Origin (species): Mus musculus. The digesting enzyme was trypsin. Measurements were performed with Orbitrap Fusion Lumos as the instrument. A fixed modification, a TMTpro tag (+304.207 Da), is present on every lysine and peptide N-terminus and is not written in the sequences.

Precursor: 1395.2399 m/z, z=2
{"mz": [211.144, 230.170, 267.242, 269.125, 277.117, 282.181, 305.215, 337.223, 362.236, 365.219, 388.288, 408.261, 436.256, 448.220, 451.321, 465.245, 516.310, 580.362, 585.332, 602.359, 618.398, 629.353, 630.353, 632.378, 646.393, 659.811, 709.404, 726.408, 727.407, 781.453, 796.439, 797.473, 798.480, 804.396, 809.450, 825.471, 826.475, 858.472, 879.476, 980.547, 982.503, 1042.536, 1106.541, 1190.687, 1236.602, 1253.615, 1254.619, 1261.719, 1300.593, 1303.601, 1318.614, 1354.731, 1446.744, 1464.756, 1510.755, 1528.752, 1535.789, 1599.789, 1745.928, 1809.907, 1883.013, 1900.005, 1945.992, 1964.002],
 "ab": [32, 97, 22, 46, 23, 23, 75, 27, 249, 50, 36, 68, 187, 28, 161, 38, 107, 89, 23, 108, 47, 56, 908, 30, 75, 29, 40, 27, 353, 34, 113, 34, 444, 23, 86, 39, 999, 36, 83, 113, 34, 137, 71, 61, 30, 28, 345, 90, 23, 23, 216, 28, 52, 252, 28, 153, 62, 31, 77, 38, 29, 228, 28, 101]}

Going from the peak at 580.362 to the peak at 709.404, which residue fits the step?
That is a gap of 129.042, so it matches glutamate (E) (residue mass 129.043).

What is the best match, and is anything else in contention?
GPGNPVPGPLAPLPDYM[+15.9949]SEEK, probability 0.99

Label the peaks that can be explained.
internal-PL (211.144), internal-PGN (269.125), internal-PLA (282.181), whole tag (305.215), b1+ (362.236), internal-PGPL (365.219), internal-PGPLA (436.256), y1+ (451.321), internal-PGNPV (465.245), b3+ (516.310), y2+ (580.362), a4+ (602.359), b4+ (630.353), y3+ (709.404), b5+ (727.407), y4+ (796.439), a6+ (798.480), b6-NH3+ (809.450), b6+ (826.475), y5-CH4SO+ (879.476), b8+ (980.547), y15++ (982.503), y6-CH4SO+ (1042.536), y6+ (1106.541), b10+ (1190.687), y8-CH4SO+ (1254.619), b11+ (1261.719), y8+ (1318.614), y10-CH4SO+ (1464.756), y10-H2O+ (1510.755), y10+ (1528.752), y11-CH4SO+ (1535.789), y11+ (1599.789), y13-CH4SO+ (1745.928), y15-CH4SO+ (1900.005), y15-H2O+ (1945.992), y15+ (1964.002)

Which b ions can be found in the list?
b1, b3, b4, b5, b6, b8, b10 and b11.